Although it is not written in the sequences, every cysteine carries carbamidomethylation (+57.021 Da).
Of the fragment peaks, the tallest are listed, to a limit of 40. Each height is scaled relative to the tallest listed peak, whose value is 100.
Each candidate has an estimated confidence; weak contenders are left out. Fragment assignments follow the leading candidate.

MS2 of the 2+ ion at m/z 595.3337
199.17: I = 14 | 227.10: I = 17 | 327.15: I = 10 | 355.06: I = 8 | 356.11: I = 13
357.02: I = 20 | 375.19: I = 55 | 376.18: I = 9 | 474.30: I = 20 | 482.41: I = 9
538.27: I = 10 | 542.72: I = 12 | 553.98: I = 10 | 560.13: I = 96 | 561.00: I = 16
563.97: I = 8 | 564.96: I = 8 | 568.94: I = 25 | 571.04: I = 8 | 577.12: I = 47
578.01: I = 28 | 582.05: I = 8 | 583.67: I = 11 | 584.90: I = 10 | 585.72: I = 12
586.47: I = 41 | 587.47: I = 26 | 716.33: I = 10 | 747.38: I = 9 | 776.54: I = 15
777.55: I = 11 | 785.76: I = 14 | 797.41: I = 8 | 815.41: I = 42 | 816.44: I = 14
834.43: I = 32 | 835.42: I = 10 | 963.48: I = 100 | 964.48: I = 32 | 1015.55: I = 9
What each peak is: 199.17: a2 | 227.10: b2 | 356.11: b3 | 375.19: y3 | 376.18: y3 M+1 | 474.30: y4 | 482.41: y8^2+ | 586.47: p-H2O^2+ | 716.33: b6 | 747.38: y6 | 797.41: b7-H2O | 815.41: b7 | 834.43: y7 | 835.42: y7 M+1 | 963.48: y8 | 964.48: y8 M+1 | 1015.55: b9
Match: LIESCLVSIR [confident]
Molecular formula: C51H92N14O16S; Theoretical neutral mass: 1188.6536 Da; Mass error: -0.7 ppm; Bond coverage: 6 of 9; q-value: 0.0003; Order not shown by the fragments: C5-L6, S8-I9

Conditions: Proteolysis: trypsin. These are CID spectra. Fragment masses are of low resolution, good to about 0.5 m/z.